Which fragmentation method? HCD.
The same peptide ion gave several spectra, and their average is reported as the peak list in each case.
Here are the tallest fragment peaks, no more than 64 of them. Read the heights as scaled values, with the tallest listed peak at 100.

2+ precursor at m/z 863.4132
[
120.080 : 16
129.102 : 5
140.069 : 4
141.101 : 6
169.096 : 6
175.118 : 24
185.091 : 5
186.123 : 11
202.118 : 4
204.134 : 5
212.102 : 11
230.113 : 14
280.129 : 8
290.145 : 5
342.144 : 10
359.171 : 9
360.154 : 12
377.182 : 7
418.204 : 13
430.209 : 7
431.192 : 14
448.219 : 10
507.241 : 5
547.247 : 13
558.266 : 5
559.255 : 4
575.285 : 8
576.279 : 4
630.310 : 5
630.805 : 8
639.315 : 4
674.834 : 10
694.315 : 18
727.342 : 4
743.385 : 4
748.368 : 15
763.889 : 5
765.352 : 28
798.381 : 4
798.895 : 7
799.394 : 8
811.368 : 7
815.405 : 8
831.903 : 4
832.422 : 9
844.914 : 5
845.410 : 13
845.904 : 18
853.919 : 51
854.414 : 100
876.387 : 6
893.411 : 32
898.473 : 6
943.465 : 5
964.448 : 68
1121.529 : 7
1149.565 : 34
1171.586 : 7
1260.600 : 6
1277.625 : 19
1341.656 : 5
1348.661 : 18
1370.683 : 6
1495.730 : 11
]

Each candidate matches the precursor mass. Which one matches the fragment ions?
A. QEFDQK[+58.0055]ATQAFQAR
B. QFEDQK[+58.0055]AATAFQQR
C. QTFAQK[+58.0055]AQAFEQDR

Answer: C, QTFAQK[+58.0055]AQAFEQDR. Matching the b and y ions to the spectrum gives 2 for A, 2 for B and 12 for C.

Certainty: secure
Marked peaks:
- 120.080: imm F
- 175.118: y1
- 202.118: a2
- 212.102: b2-18
- 230.113: b2
- 290.145: y2
- 359.171: b3-18
- 360.154: b3-17
- 377.182: b3
- 418.204: y3
- 430.209: b4-18
- 431.192: b4-17
- 448.219: b4
- 547.247: y4
- 558.266: b5-18
- 559.255: b5-17
- 576.279: b5
- 630.805: y10-18^2
- 694.315: y5
- 765.352: y6
- 815.405: b7-18
- 854.414: prec-18^2
- 876.387: y7-17
- 893.411: y7
- 943.465: b8-18
- 964.448: y8
- 1260.600: y10-18